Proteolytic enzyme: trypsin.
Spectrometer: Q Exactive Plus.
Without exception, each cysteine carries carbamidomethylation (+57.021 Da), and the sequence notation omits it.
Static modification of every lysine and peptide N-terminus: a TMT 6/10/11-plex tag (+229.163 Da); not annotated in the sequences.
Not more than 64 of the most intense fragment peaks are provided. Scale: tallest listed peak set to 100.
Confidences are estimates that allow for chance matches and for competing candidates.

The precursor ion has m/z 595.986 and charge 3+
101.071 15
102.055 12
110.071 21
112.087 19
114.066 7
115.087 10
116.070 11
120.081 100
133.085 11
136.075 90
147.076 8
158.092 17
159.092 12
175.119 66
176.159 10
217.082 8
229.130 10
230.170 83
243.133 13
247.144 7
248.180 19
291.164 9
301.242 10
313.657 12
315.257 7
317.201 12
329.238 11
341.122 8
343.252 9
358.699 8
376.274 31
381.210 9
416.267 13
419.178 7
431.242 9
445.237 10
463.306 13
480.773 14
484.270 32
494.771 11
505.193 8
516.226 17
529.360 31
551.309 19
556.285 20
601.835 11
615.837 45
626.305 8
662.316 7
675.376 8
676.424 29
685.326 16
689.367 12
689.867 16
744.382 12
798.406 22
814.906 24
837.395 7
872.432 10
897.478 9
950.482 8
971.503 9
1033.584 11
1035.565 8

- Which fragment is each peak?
  120.081 immonium F
136.075 immonium Y
230.170 tag ion
175.119 y1
615.837 b8++
484.270 b2-NH3
798.406 y6
556.285 y4
112.087 immonium R-NH3
551.309 b7++
158.092 y1-NH3
685.326 y5
689.867 b9++ M+1
101.071 immonium Q
243.133 internal LE
689.367 b9++
744.382 b4-NH3
102.055 immonium E
317.201 a1
494.771 b6++
872.432 b5-NH3
229.130 y2-NH3
445.237 b5++
971.503 b6-NH3
291.164 b3-NH3++
381.210 b4++
897.478 y7

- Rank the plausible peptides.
  DRPYQVLEFYAR
Assignment confidence: confident

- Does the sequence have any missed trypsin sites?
  Zero missed sites.

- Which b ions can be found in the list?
  b4, b5, b6, b7, b8 and b9.